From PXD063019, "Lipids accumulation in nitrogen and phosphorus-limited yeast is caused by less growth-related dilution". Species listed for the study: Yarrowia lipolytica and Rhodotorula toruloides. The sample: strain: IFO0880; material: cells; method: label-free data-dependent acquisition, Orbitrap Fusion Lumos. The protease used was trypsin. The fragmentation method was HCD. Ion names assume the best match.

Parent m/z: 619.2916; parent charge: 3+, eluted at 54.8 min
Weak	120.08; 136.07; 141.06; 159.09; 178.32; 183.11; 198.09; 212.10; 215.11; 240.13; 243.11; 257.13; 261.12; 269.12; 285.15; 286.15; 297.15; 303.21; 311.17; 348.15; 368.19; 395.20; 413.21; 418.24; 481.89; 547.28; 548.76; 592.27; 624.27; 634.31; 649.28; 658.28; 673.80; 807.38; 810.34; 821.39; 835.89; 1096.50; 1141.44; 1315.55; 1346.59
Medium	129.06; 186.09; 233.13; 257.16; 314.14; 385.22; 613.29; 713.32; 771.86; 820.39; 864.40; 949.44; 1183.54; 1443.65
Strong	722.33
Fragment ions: 303.21 (y2 +RK), 418.24 (y3 +D), 547.28 (y4 +E), 634.31 (y5 +S), 820.39 (y6 +W), 949.44 (y7 +E), 1096.50 (y8 +F), 548.76 (y8++), 1183.54 (y9 +S), 592.27 (y9++), 1346.59 (y10 +Y), 673.80 (y10++), 1443.65 (y11 +P), 722.33 (y11++), 771.86 (y12++ +V), 807.38 (y13++ +A), 835.89 (y14++ +G), 864.40 (y15++ +G), 129.06 (b2 +GA), 186.09 (b3 +G), 243.11 (b4 +G), 314.14 (b5 +A), 413.21 (b6 +V), 713.32 (y11-H2O++), 395.20 (b6-H2O), 215.11 (a4), 286.15 (a5), 385.22 (a6), 613.29 (precursor-H2O+++), 233.13 (PY-CO internal), 257.13 (AGGA internal), 261.12 (PY internal), 285.15 (GGAV internal), 348.15 (PYS internal), 624.27 (PYSFE internal), 810.34 (PYSFEW internal), 120.08 (imm. F), 136.07 (imm. Y), 159.09 (imm. W)
Candidates, best first:
* GAGGAVPYSFEWSEDRK	secure
Modified residues: none
Mass error: -0.4 ppm
Order taken from the database: G1-A2, R16-K17